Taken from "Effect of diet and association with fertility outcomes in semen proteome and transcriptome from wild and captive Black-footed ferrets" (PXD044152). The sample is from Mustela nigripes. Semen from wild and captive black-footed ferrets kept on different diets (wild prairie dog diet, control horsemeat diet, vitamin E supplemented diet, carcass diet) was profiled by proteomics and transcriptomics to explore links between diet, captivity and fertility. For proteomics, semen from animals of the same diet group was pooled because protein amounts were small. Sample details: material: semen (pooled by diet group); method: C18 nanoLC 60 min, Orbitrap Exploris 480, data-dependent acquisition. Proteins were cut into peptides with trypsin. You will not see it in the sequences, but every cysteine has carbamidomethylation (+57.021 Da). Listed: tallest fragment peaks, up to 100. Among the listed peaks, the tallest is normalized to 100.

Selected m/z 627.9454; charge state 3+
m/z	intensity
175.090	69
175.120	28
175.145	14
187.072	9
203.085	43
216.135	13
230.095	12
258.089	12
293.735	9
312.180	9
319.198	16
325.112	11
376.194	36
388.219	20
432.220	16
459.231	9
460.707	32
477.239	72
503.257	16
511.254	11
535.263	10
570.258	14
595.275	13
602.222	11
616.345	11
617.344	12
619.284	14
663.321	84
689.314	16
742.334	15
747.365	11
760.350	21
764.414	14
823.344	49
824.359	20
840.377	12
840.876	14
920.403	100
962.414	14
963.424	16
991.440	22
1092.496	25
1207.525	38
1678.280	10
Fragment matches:
175.120	y1
376.194	y4
477.239	y5
663.321	y6
823.344	y7
920.403	y8
460.707	y8^2
991.440	y9
1092.496	y10
1207.525	y11
840.377	y16^2
203.085	b2
962.414	b10
459.231	y5-18
175.090	a2
187.072	int(AD)
216.135	int(SK)
230.095	int(PC-28)
258.089	int(PC)
840.876	y16^2+i
963.424	b10+i
Sequences that fit: {"MAADASKDTAPCWTGSGR": "almost certain"}
Molecular formula: C76H120N24O28S2 | Cleavages seen: 10 of 17 | Measured neutral mass: 1880.814 Da | Order not fixed by the main ion series: M1-A2, A3-K7, G15-G17